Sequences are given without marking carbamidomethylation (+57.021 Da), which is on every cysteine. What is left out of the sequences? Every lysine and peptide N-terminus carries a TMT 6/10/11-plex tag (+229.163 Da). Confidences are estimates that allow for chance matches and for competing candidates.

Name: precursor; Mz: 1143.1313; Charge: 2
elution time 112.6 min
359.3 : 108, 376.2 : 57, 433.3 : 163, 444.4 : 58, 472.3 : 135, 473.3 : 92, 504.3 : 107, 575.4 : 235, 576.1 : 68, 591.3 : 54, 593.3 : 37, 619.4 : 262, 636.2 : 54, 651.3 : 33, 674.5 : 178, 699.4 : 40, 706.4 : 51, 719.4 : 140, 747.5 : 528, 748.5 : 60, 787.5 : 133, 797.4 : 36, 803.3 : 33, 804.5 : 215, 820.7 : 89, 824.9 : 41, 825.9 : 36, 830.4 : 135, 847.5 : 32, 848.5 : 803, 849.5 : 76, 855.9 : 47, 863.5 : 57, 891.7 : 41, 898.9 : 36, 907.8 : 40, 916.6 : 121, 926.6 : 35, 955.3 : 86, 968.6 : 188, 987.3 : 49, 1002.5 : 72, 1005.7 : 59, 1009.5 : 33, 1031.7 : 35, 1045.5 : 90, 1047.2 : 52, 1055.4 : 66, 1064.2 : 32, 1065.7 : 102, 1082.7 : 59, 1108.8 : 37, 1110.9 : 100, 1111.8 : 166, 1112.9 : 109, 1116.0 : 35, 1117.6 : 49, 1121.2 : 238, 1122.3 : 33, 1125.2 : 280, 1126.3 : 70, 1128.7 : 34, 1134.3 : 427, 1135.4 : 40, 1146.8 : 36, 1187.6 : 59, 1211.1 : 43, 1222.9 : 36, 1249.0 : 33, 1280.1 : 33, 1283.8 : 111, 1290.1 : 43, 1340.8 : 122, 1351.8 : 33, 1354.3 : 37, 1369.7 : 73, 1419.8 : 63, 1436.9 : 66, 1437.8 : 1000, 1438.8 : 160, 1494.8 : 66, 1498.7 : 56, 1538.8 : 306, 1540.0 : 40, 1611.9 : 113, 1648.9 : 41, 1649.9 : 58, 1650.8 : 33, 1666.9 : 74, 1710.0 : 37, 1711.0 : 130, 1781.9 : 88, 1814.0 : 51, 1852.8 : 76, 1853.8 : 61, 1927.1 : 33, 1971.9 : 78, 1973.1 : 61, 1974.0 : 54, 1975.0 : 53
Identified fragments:
* 376.2 = y1
* 433.3 = y2
* 504.3 = y3
* 575.4 = y4
* 674.5 = y5
* 787.5 = y6
* 916.6 = y7
* 1045.5 = y8
* 1146.8 = y9
* 1283.8 = y10
* 1340.8 = y11
* 1437.8 = y12
* 1538.8 = y13
* 1666.9 = y14
* 1814.0 = y15
* 1927.1 = y16
* 472.3 = b2
* 619.4 = b3
* 747.5 = b4
* 848.5 = b5
* 1002.5 = b7
* 1369.7 = b10
* 1498.7 = b11
* 1611.9 = b12
* 1711.0 = b13
* 1781.9 = b14
* 1128.7 = y9-18
* 1419.8 = y12-18
* 1648.9 = y14-18
* 1649.9 = y14-17
* 830.4 = b5-18
* 1351.8 = b10-18
* 444.4 = a2
* 359.3 = b1 or y1-17
* 719.4 = a4 or y12(2+)
* 1134.3 = p-18(2+)
* 748.5 = b4 M+1
* 849.5 = b5 M+1
* 1438.8 = y12 M+1
* 1540.0 = y13 M+1
* 1650.8 = y14-17 M+1
ID: ELFQTPGHTEELVAAGK
Match confidence: high, 99%
Next best: none in contention
Modified residues: only the fixed ones
Molecular formula: C97[13C]8H167N23[15N]2O31
Mass error: +0.5 ppm
Cleavages seen: 16 of 16
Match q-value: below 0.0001
Protein match: Proliferation marker protein Ki-67 (MKI67, P46013)
Protein's organism: Homo sapiens
Precursor neutral mass: 2284.248 Da
Residues the ladder does not order: none

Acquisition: The specimen is from Homo sapiens. Reduction with DTT, chloroacetamide alkylation, trypsin digestion, C18 desalting, TMT10plex labeling, pooled, high-pH reversed-phase fractionation into 8 fractions; nano-LC C18 50 cm, Orbitrap Fusion, multinotch SPS-MS3 quantitation. The peptides result from digestion with trypsin. The mass spectrometer used was Orbitrap Fusion, with CID as the fragmentation method. The fragment scans are low resolution (about ±0.5 m/z).